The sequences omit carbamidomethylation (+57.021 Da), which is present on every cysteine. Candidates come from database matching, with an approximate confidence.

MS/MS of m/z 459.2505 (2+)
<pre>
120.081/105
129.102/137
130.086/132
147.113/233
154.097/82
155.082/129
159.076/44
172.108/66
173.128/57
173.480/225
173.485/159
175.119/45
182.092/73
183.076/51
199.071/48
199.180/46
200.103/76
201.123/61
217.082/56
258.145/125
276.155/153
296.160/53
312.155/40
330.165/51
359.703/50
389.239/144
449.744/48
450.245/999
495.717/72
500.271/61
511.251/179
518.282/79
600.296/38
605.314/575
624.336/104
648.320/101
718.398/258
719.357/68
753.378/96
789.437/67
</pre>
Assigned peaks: y1 = 147.113, y2 = 276.155, y3 = 389.239, y4 = 518.282, y5 = 605.314, y6 = 718.398, y6++ = 359.703, y7 = 789.437, b2 = 200.103, y1-H2O = 129.102, y1-NH3 = 130.086, y2-H2O = 258.145, y4-H2O = 500.271, b2-H2O = 182.092, b2-NH3 = 183.076, b3-NH3 = 296.160, b5-H2O = 511.251, b6-H2O = 624.336, b7-H2O = 753.378, a2 = 172.108, precursor-H2O++ = 450.245, int(LS-CO) = 173.128, int(SE-H2O) = 199.071, int(LS) = 201.123, int(SE) = 217.082, int(LSE-H2O) = 312.155, int(LSE) = 330.165
Suggested sequence: QALSELEK
Estimated confidence: 0.99
Close rivals: n/a
Formula: C39H68N10O15; Error: -0.1 ppm; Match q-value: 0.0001; Protein match: RNA helicase (CHLRE_03g158750v5, A0A2K3DW82); Taxon: Chlamydomonas reinhardtii; Precursor neutral mass: 916.486 Da; Residues whose order the peaks leave open: none

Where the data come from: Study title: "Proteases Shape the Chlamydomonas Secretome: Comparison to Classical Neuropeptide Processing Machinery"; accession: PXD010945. Sampled organism(s): Chlamydomonas reinhardtii. Recorded for this sample: material: soluble secretome of mating gametes; extract: SDS-PAGE gel slice, tryptic digest. Cleaved with trypsin. Instrument and fragmentation method: Orbitrap Fusion, HCD.